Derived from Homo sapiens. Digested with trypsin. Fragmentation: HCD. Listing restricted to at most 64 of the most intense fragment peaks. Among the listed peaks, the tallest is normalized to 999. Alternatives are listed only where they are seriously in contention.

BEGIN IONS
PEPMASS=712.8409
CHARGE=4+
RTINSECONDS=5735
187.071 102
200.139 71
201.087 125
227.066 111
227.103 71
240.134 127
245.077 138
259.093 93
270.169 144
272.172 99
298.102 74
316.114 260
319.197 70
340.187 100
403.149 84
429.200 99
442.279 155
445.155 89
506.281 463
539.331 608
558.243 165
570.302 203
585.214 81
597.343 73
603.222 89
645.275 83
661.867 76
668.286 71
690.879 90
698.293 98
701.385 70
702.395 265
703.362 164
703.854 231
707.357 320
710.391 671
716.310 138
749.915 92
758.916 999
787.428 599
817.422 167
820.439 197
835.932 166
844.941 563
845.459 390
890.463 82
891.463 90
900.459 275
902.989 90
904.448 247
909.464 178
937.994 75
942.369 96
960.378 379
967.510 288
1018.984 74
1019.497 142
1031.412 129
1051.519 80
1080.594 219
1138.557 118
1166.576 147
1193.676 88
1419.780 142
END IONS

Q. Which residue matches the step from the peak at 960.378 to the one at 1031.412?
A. Gap 71.034: alanine (A), residue mass 71.037.

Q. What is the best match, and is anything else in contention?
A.
* IGEEQ(deam)SAEDAEDGPPELLFIHGGHTAK 0.99

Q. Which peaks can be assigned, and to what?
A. y3 at 319.20 | y6 at 570.30 | y7 at 707.36 | y8 at 820.44 | y9 at 967.51 | y10 at 1080.59 | y11 at 1193.68 | y11++ at 597.34 | y12++ at 661.87 | y13 at 1419.78 | y13++ at 710.39 | y14++ at 758.92 | y14+++ at 506.28 | y15++ at 787.43 | y16++ at 844.94 | y17++ at 909.46 | b4 at 429.20 | b5 at 558.24 | b6 at 645.28 | b7 at 716.31 | b9 at 960.38 | b10 at 1031.41 | y2-H2O at 200.14 | y13-H2O++ at 701.39 | y14-H2O++ at 749.92 | y16-H2O++ at 835.93 | y17-H2O++ at 900.46 | b7-H2O at 698.29 | b9-H2O at 942.37 | int GE at 187.07 | int AE at 201.09 | int ED-H2O at 227.07 | int PE at 227.10 | int ED at 245.08 | int EE at 259.09 | int GEE-H2O at 298.10 | int GEE at 316.11 | int PEL at 340.19 | int SAED at 403.15 | int GEEQ(deam) at 445.16

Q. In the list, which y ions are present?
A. y3, y6, y7, y8, y9, y10, y11, y12, y13, y14, y15, y16 and y17.

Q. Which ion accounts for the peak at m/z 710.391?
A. The peak at m/z 710.391 is the ion y13++, which here means the last 13 residues (PELLFIHGGHTAK), charge 2+.

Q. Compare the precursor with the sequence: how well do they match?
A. The calculated m/z comes out at 712.8373, for an error of +5.1 ppm.